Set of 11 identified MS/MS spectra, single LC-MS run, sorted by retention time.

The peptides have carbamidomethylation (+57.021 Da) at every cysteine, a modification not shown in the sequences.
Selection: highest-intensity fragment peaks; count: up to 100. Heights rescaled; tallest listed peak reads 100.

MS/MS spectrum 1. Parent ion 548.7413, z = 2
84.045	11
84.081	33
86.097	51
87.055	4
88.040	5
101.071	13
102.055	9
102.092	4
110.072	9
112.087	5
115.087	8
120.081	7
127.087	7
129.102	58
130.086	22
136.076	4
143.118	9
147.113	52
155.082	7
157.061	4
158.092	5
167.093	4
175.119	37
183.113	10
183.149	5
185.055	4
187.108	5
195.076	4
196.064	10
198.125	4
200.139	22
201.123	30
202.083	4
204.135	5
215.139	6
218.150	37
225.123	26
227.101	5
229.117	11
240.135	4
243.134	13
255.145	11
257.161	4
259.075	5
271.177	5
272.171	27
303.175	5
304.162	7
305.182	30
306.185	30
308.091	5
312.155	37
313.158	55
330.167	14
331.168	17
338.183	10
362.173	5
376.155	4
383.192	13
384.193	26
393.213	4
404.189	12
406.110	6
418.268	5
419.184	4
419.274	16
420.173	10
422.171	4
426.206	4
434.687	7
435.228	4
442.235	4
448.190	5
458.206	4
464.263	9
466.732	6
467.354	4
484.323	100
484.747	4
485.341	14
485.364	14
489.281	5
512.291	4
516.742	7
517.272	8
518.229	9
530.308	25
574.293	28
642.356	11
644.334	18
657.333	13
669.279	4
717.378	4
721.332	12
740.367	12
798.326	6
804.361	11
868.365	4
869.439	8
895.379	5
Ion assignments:
- y(1), 175.119
- y(3), 404.189
- y(4), 517.272
- y(5), 574.293
- y(6), 721.332
- y(7), 868.365
- y(7)²⁺, 434.687
- b(2), 229.117
- b(3), 376.155
- y(1)-NH3, 158.092
- y(6)-CH4SO, 657.333
- y(7)-CH4SO, 804.361
- b(3)-CH4SO, 312.155
- a(2), 201.123
- p-CH4SO²⁺, 516.742
- E-H2O immonium, 84.045
- L/I immonium, 86.097
- N immonium, 87.055
- D immonium, 88.040
- E immonium, 102.055
- R-NH3 immonium, 112.087
Candidate peptides:
1. VEM(+15.99)M(+15.99)GLNDR - firm
Explained intensity: 24%
Bonds covered: 6 of 8
Protein's organism: Danio rerio
Order not fixed by the main ion series: V1-E2, N7-D8

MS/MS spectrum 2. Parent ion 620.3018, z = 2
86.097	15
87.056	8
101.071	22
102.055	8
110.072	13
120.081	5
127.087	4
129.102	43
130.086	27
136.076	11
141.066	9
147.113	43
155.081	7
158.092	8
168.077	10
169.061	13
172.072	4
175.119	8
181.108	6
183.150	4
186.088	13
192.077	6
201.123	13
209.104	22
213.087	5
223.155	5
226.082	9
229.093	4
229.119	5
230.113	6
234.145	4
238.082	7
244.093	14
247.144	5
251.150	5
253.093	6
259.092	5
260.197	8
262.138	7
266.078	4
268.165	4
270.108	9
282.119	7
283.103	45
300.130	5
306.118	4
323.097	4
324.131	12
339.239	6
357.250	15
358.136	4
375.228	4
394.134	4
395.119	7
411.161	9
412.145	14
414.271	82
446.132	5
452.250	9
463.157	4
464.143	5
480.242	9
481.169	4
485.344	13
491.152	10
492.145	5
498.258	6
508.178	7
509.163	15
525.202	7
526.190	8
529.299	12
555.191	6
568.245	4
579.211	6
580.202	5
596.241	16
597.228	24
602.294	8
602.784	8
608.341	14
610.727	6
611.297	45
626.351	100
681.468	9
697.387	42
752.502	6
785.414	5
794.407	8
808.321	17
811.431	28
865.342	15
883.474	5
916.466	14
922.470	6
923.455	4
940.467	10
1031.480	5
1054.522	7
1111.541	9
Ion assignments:
- y(1), 147.113
- y(2), 260.197
- y(3), 357.250
- y(4), 414.271
- y(5), 529.299
- y(6), 626.351
- y(7), 697.387
- y(8), 811.431
- y(9), 940.467
- y(10), 1054.522
- y(11), 1111.541
- b(2), 186.088
- b(3), 300.130
- y(1)-H2O, 129.102
- y(1)-NH3, 130.086
- y(3)-H2O, 339.239
- y(6)-H2O, 608.341
- y(8)-NH3, 794.407
- y(9)-H2O, 922.470
- y(9)-NH3, 923.455
- b(2)-H2O, 168.077
- b(2)-NH3, 169.061
- b(3)-H2O, 282.119
- b(3)-NH3, 283.103
- b(4)-H2O, 411.161
- b(4)-NH3, 412.145
- b(5)-H2O, 525.202
- b(5)-NH3, 526.190
- b(6)-H2O, 596.241
- b(6)-NH3, 597.228
- b(8)-H2O, 808.321
- b(9)-H2O, 865.342
- a(1), 101.071
- a(2), 158.092
- p-H2O²⁺, 611.297
- int(GP-CO), 127.087
- int(GP), 155.081
- int(GN), 172.072
- int(PD), 213.087
- int(NE-H2O), 226.082
- int(NE), 244.093
- int(GPL), 268.165
- int(PDG), 270.108
- int(NEN), 358.136
- int(PDGPL), 480.242
- L/I immonium, 86.097
- N immonium, 87.056
- E immonium, 102.055
Candidate peptides:
1. QGNENAPDGPLK - firm
Explained intensity: 70%
Bonds covered: 11 of 11
Protein's organism: Danio rerio
Order not fixed by the main ion series: none

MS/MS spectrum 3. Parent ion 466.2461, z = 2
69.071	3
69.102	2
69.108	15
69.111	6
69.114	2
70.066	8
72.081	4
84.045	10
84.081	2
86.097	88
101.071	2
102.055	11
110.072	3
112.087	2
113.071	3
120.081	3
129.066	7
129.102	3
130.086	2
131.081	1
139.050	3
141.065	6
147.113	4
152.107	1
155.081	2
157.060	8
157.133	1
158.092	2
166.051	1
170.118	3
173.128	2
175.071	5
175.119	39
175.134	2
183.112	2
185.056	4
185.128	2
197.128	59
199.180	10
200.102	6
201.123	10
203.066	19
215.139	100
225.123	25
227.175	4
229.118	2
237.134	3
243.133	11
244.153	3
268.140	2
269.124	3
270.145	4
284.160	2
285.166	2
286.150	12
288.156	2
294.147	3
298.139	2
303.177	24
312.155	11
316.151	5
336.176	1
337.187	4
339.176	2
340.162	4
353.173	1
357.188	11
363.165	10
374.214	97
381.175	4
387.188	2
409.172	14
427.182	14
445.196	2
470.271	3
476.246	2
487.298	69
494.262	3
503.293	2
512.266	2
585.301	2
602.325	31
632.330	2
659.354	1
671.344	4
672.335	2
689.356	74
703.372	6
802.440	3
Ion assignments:
- y(1), 175.119
- y(2), 303.177
- y(3), 374.214
- y(4), 487.298
- y(4)²⁺, 244.153
- y(5), 602.325
- y(6), 689.356
- y(7), 802.440
- b(2), 243.133
- b(4), 445.196
- y(1)-NH3, 158.092
- y(2)-H2O, 285.166
- y(2)-NH3, 286.150
- y(3)-NH3, 357.188
- y(4)-NH3, 470.271
- y(5)-NH3, 585.301
- y(6)-H2O, 671.344
- y(6)-NH3, 672.335
- y(6)-H2O²⁺, 336.176
- b(2)-H2O, 225.123
- b(3)-H2O, 312.155
- b(4)-H2O, 427.182
- a(1), 102.055
- a(2), 215.139
- int(IA-CO), 157.133
- int(LS-CO), 173.128
- int(SD-CO), 175.071
- int(LS-H2O), 183.112
- int(SD-H2O), 185.056
- int(IA), 185.128
- int(AQ), 200.102
- int(LS), 201.123
- int(SD), 203.066
- int(DI), 229.118
- int(LSD-H2O), 298.139
- int(LSD), 316.151
- int(SDIA), 387.188
- E-H2O immonium, 84.045
- L/I immonium, 86.097
- Q immonium, 101.071
- R-NH3 immonium, 112.087
Candidate peptides:
1. ELSDIAQR - firm
Explained intensity: 75%
Bonds covered: 7 of 7
Order not fixed by the main ion series: none

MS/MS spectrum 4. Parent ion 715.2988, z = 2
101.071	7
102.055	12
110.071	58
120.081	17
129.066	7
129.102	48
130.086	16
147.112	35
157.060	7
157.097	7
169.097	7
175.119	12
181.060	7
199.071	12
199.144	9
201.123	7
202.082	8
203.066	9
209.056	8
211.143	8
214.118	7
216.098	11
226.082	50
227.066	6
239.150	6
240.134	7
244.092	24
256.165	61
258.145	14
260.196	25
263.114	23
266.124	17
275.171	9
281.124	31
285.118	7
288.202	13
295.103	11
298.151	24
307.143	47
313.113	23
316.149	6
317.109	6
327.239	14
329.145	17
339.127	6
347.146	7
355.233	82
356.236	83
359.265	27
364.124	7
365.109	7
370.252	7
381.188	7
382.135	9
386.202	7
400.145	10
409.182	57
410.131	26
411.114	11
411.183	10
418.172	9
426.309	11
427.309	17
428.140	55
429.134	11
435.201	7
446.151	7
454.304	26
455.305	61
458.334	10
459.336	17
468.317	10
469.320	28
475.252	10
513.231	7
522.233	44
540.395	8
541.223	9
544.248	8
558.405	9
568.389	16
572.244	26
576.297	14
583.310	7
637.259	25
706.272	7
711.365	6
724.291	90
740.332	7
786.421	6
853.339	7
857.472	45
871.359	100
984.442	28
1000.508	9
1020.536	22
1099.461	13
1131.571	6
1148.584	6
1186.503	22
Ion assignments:
- y(1), 147.112
- y(2), 307.143
- y(3), 435.201
- y(4), 522.233
- y(5), 637.259
- y(6), 724.291
- y(7), 871.359
- y(8), 984.442
- y(9), 1099.461
- y(10), 1186.503
- b(2), 244.092
- b(4), 446.151
- y(1)-H2O, 129.102
- y(1)-NH3, 130.086
- y(3)-NH3, 418.172
- b(2)-H2O, 226.082
- b(2)-NH3, 227.066
- b(3)-H2O, 313.113
- b(4)-H2O, 428.140
- b(5)-H2O, 541.223
- a(1), 102.055
- a(2), 216.098
- int(SDL), 316.149
- int(NSD), 317.109
- Q immonium, 101.071
- F immonium, 120.081
Candidate peptides:
1. ENSDLFSDSQCK - firm
Explained intensity: 37%
Bonds covered: 10 of 11
Protein's organism: Danio rerio
Order not fixed by the main ion series: E1-N2

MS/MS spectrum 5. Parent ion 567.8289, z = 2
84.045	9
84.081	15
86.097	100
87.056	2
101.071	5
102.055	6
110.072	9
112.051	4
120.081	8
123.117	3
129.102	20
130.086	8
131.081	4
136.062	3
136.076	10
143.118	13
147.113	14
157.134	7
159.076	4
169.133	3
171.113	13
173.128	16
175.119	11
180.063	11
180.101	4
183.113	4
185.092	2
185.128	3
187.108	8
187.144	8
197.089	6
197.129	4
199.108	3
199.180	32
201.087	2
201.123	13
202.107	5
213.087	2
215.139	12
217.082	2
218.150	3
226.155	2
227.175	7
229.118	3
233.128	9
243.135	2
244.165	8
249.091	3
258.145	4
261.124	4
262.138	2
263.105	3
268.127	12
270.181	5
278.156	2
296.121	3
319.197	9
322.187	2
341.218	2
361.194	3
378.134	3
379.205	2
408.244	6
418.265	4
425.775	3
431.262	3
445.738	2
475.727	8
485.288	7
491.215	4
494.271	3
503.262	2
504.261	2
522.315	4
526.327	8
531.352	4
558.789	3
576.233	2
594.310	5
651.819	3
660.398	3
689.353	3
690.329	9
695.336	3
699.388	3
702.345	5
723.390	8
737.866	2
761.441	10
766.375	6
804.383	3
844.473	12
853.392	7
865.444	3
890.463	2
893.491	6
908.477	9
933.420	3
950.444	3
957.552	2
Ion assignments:
- y(1), 147.113
- y(2), 218.150
- y(3), 319.197
- y(4), 418.265
- y(5), 531.352
- y(6), 660.398
- y(7), 761.441
- y(8), 908.477
- b(2), 227.175
- y(1)-H2O, 129.102
- y(1)-NH3, 130.086
- y(2)-NH3, 201.123
- y(6)-NH3²⁺, 322.187
- y(8)-CH4SO, 844.473
- y(8)-H2O, 890.463
- y(8)-H2O²⁺, 445.738
- a(2), 199.180
- int(M(+15.99)TE), 378.134
- int(IM(+15.99)TE), 491.215
- E-H2O immonium, 84.045
- K-NH3 immonium, 84.081
- L/I immonium, 86.097
- E immonium, 102.055
Candidate peptides:
1. IIM(+15.99)TELVTAK - good
Explained intensity: 43%
Bonds covered: 8 of 9
Protein's organism: Danio rerio
Order not fixed by the main ion series: none

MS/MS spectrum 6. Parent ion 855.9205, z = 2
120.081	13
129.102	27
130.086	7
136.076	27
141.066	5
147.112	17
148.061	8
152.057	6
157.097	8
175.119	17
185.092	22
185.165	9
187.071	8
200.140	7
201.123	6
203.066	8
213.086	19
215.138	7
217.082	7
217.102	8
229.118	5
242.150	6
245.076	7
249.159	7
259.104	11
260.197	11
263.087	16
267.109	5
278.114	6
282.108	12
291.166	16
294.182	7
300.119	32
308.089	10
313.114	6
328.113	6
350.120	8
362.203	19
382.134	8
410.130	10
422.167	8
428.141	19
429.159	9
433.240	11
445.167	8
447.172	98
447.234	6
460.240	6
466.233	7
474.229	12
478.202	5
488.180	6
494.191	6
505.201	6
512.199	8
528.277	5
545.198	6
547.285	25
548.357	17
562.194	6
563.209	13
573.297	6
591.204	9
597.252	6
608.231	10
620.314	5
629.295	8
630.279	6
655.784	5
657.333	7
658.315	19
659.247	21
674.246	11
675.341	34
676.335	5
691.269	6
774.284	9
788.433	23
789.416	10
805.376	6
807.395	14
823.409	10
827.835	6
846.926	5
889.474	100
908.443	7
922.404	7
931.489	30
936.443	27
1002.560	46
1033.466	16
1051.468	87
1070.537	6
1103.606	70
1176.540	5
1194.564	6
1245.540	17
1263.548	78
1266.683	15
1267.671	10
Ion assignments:
- y(1), 147.112
- y(3), 291.166
- y(4), 362.203
- y(5), 433.240
- y(6), 547.285
- y(7), 675.341
- y(8), 788.433
- y(9), 889.474
- y(10), 1002.560
- y(11), 1103.606
- y(12), 1266.683
- b(2), 187.071
- b(5), 445.167
- b(6), 608.231
- y(1)-H2O, 129.102
- y(1)-NH3, 130.086
- y(7)-H2O, 657.333
- y(7)-NH3, 658.315
- b(4)-H2O, 313.114
- b(5)-NH3, 428.141
- b(6)-NH3, 591.204
- b(7)-H2O, 691.269
- int(SGN), 259.104
- int(SGNY), 422.167
- Y immonium, 136.076
Candidate peptides:
1. ADSGNYTITIQNAAGSK - firm
Explained intensity: 37%
Bonds covered: 12 of 16
Protein's organism: Danio rerio
Order not fixed by the main ion series: A1-D2, S3-N5, G15-S16
Probably co-isolated: ESTRVSFEDPDPSDE, charge 2, m/z 855.36; its peaks: y(1) 148.061, b(2) 217.082, y(2) 263.087, y(3) 350.120, y(4) 447.172, b(4) 474.229, b(5) 573.297, y(7) 774.284, b(7) 807.395, b(8) 936.443, b(9) 1051.468, b(11) 1263.548

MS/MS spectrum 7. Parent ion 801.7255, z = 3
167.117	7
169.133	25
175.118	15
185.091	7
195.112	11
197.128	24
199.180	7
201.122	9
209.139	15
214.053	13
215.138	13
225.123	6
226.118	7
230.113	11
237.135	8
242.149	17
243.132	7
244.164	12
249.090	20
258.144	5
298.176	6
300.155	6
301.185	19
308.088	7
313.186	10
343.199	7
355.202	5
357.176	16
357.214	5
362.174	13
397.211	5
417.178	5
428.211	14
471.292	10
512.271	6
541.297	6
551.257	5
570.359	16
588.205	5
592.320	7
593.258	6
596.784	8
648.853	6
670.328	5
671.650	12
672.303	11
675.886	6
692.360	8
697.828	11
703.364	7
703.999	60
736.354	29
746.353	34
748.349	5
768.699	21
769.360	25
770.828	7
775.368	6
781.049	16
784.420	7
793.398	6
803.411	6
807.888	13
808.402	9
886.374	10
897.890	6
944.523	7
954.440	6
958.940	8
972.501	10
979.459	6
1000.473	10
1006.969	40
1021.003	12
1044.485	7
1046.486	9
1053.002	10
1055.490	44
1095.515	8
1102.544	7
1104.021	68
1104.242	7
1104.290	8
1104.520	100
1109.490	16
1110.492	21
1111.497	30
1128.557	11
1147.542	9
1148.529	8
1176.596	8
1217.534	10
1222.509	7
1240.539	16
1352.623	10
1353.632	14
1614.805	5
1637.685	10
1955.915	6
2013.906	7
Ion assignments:
- y(2), 244.164
- y(3), 301.185
- y(5), 471.292
- y(6), 570.359
- y(7)²⁺, 343.199
- y(15), 1614.805
- y(15)²⁺, 807.888
- y(19)²⁺, 1006.969
- y(20)²⁺, 1055.490
- y(20)³⁺, 703.999
- y(21)²⁺, 1104.021
- y(22)³⁺, 768.699
- b(2), 197.128
- y(20)-H2O²⁺, 1046.486
- y(21)-NH3²⁺, 1095.515
- a(2), 169.133
- int(PPPGED), 593.258
- y(21)²⁺+i, 1104.520
Candidate peptides:
1. VPPPPGEDGRESWQGEDVGIGPK - good
Explained intensity: 37%
Bonds covered: 10 of 22
Protein's organism: Danio rerio
Order not fixed by the main ion series: P5-D8, G9-E16, G19-I20, P22-K23

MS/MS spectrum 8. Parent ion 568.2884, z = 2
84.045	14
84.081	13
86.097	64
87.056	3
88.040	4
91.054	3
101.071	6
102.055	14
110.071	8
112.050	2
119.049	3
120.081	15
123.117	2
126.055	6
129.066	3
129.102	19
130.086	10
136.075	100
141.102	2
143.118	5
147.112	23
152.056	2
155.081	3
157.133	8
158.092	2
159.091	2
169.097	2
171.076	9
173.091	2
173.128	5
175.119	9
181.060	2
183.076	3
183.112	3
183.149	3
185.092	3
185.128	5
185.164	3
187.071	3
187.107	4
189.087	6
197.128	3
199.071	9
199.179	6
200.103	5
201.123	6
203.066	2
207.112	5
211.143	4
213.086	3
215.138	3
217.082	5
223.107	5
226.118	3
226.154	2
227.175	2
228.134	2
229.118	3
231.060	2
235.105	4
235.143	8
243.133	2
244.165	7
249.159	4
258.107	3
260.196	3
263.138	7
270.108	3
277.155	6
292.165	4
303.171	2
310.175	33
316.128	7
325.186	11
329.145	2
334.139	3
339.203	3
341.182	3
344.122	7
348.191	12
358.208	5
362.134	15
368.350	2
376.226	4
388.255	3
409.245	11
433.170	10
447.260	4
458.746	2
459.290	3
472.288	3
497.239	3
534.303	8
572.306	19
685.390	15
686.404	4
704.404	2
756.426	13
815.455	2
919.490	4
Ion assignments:
- y(1), 147.112
- y(2), 310.175
- y(3), 409.245
- y(4), 572.306
- y(5), 685.390
- y(6), 756.426
- y(7), 919.490
- b(2), 217.082
- y(1)-H2O, 129.102
- y(1)-NH3, 130.086
- y(2)-H2O, 292.165
- b(2)-H2O, 199.071
- b(3)-H2O, 362.134
- b(4)-H2O, 433.170
- a(1), 102.055
- a(2), 189.087
- int(AI-CO), 157.133
- int(AI), 185.128
- int(YA-CO), 207.112
- int(YA), 235.105
- int(YV-CO), 235.143
- int(IY-CO), 249.159
- int(YV), 263.138
- int(IY), 277.155
- int(YAI), 348.191
- int(AIYV), 447.260
- E-H2O immonium, 84.045
- K-NH3 immonium, 84.081
- L/I immonium, 86.097
- Y immonium, 136.075
Candidate peptides:
1. ESYAIYVYK - firm
Explained intensity: 63%
Bonds covered: 7 of 8
Order not fixed by the main ion series: E1-S2

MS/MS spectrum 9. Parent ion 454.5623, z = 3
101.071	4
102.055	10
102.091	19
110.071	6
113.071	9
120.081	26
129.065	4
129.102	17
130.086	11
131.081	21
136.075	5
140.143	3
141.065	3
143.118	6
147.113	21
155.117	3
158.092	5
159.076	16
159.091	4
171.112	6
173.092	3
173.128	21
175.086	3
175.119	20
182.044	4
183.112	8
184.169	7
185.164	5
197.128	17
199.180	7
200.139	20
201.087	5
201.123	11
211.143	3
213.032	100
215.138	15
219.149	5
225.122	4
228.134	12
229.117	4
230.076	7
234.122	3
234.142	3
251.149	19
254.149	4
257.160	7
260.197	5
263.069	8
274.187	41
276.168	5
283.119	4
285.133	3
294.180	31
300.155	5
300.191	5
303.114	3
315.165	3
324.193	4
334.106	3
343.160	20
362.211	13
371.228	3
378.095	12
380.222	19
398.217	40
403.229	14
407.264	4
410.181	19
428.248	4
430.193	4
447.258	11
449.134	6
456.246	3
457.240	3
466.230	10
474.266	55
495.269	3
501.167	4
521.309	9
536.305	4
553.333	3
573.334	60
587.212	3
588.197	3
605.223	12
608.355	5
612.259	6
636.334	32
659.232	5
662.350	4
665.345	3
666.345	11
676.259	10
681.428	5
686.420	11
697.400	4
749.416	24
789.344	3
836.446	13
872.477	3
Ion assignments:
- y(1), 175.119
- y(2), 274.187
- y(3), 403.229
- y(4), 474.266
- y(5), 573.334
- y(6), 686.420
- y(8), 872.477
- b(2), 228.134
- b(3), 343.160
- b(5), 605.223
- b(6), 676.259
- b(7), 789.344
- y(1)-NH3, 158.092
- y(2)-NH3, 257.160
- y(4)-NH3, 457.240
- b(5)-H2O, 587.212
- b(5)-NH3, 588.197
- b(6)-CH4SO, 612.259
- b(6)-NH3, 659.232
- a(2), 200.139
- a(3), 315.165
- int(DAI), 300.155
- int(M(+15.99)DA), 334.106
- int(DM(+15.99)D), 378.095
- int(DM(+15.99)DA), 449.134
- E immonium, 102.055
Candidate peptides:
1. NLDM(+15.99)DAIVAEVR - firm
Explained intensity: 32%
Bonds covered: 10 of 11
Order not fixed by the main ion series: N1-L2
Probably co-isolated: ASLDNIFK, charge 2, m/z 454.25; its peaks: y(1) 147.113, b(2) 159.076, y(2) 294.180, y(3) 407.264, y(4) 521.309, y(5) 636.334, y(6) 749.416, y(7) 836.446

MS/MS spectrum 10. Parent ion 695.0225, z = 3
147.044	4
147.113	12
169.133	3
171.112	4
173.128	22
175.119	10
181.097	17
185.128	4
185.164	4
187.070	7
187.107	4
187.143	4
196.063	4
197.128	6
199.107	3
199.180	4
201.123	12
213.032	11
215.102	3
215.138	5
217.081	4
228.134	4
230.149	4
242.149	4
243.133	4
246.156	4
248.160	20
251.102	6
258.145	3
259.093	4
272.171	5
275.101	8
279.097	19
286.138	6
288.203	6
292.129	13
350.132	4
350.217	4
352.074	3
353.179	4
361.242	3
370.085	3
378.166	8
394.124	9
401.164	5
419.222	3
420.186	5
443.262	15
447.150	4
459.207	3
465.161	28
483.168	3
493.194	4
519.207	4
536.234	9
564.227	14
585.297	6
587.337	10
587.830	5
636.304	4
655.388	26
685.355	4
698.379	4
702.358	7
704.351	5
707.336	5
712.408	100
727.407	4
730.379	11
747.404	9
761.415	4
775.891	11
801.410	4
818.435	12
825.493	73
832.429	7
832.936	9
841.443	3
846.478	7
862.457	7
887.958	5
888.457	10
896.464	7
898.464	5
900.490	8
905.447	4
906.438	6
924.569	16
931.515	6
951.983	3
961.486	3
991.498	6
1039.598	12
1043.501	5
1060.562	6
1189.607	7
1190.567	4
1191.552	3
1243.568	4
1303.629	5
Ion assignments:
- y(1), 147.113
- y(2), 248.160
- y(3), 361.242
- y(10), 1060.562
- y(11)²⁺, 587.337
- y(13)²⁺, 702.358
- y(14)²⁺, 775.891
- y(15)²⁺, 832.429
- y(16)²⁺, 896.464
- b(2), 292.129
- b(3), 420.186
- y(2)-H2O, 230.149
- y(16)-NH3²⁺, 887.958
- y(17)-NH3²⁺, 951.983
- b(2)-NH3, 275.101
- y(15)²⁺+i, 832.936
- y(16)-NH3²⁺+i, 888.457
Candidate peptides:
1. YQQLFDDLRGQSEAAITK - good
Explained intensity: 16%
Bonds covered: 9 of 17
Protein's organism: Danio rerio
Order not fixed by the main ion series: Y1-Q2, R9-A15
Probably co-isolated: ADYDVIGPQALAR, charge 2, m/z 694.86; its peaks: y(1) 175.119, b(2) 187.070, y(2) 246.156, b(3) 350.132, b(4) 465.161, b(5) 564.227, y(6) 655.388, y(7) 712.408, y(8) 825.493

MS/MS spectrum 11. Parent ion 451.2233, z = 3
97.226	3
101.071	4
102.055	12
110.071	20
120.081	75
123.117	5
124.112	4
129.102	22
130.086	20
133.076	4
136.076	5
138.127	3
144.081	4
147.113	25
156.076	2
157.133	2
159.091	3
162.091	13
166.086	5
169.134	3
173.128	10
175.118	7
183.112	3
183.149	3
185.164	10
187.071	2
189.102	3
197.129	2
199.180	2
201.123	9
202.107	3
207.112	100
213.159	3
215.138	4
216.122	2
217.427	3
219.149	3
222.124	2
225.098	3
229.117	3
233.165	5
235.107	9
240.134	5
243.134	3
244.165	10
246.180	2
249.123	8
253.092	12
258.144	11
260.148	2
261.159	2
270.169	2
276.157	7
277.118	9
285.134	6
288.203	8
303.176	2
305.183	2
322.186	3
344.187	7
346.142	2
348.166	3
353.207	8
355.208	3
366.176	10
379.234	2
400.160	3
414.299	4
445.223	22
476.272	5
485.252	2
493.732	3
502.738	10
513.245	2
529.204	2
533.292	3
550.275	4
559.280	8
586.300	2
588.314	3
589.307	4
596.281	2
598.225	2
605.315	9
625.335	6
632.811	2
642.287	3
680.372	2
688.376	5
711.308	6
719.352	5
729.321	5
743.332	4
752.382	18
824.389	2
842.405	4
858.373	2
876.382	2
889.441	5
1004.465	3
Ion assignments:
- y(1), 147.113
- y(2), 276.157
- y(4), 476.272
- y(5), 605.315
- y(6), 752.382
- y(7), 889.441
- y(7)²⁺, 445.223
- y(8), 1004.465
- y(8)²⁺, 502.738
- y(9)²⁺, 559.280
- y(10)²⁺, 632.811
- b(2), 235.107
- b(7), 876.382
- y(1)-H2O, 129.102
- y(1)-NH3, 130.086
- y(2)-H2O, 258.144
- y(8)-H2O²⁺, 493.732
- y(9)-H2O²⁺, 550.275
- b(7)-H2O, 858.373
- a(2), 207.112
- int(SL-CO), 173.128
- int(SL-H2O), 183.112
- int(SL), 201.123
- int(LE-CO), 215.138
- int(DH-CO), 225.098
- int(LD), 229.117
- int(FL-CO), 233.165
- int(LE), 243.134
- int(FE-CO), 249.123
- int(DH), 253.092
- int(FL), 261.159
- int(FE), 277.118
- int(HF), 285.134
- int(LDH), 366.176
- int(DHF), 400.160
- int(FLDH), 513.245
- int(DHFE), 529.204
- E immonium, 102.055
- H immonium, 110.071
- F immonium, 120.081
Candidate peptides:
1. SFLDHFESLEK - firm
Explained intensity: 68%
Bonds covered: 9 of 10
Protein's organism: Danio rerio
Order not fixed by the main ion series: S8-L9

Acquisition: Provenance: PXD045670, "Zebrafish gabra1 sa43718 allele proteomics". Taxonomy: Danio rerio. TCA precipitation, PreOmics iST tryptic digestion, C18 nanoLC (180 min gradient), Q Exactive Plus DDA top10 positive mode, label-free spectral counts. Experimental condition: material: whole brain homogenate. Enzyme used for proteolysis: trypsin.